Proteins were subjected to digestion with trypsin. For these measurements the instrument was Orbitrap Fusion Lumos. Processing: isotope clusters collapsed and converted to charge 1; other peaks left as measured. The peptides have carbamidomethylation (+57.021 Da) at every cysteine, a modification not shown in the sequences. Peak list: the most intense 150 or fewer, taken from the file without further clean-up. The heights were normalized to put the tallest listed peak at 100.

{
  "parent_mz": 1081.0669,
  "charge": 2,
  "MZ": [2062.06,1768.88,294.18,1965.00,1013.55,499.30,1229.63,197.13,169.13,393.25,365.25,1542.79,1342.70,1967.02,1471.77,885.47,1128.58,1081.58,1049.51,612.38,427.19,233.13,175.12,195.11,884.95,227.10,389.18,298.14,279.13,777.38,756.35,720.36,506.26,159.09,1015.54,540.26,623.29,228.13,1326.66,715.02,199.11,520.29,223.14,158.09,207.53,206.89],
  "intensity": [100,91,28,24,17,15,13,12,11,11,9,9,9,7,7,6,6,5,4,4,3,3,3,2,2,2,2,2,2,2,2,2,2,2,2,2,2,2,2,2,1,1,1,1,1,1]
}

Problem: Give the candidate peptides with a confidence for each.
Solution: {"VPPVPEAELTDQSWLPAGVR": "99%"}

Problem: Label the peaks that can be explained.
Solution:
m/z 158.09: y(1)-NH3
m/z 159.09: immonium W
m/z 169.13: a(2)
m/z 175.12: y(1)
m/z 195.11: int. PP
m/z 197.13: b(2)
m/z 199.11: int. PE-CO
m/z 227.10: int. PE
m/z 228.13: int. AGV
m/z 294.18: b(3)
m/z 298.14: int. PEA
m/z 365.25: a(4)
m/z 393.25: b(4)
m/z 499.30: y(5)
m/z 540.26: int. PEAEL
m/z 612.38: y(6)
m/z 884.95: y(16)^2
m/z 1013.55: y(9)
m/z 1015.54: b(10)-H2O
m/z 1128.58: y(10)
m/z 1229.63: y(11)
m/z 1471.77: y(13)
m/z 1542.79: y(14)
m/z 1768.88: y(16)
m/z 1965.00: y(18)
m/z 2062.06: y(19)

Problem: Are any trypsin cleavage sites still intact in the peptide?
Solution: None.

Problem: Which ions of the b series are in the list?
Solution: b2, b3 and b4.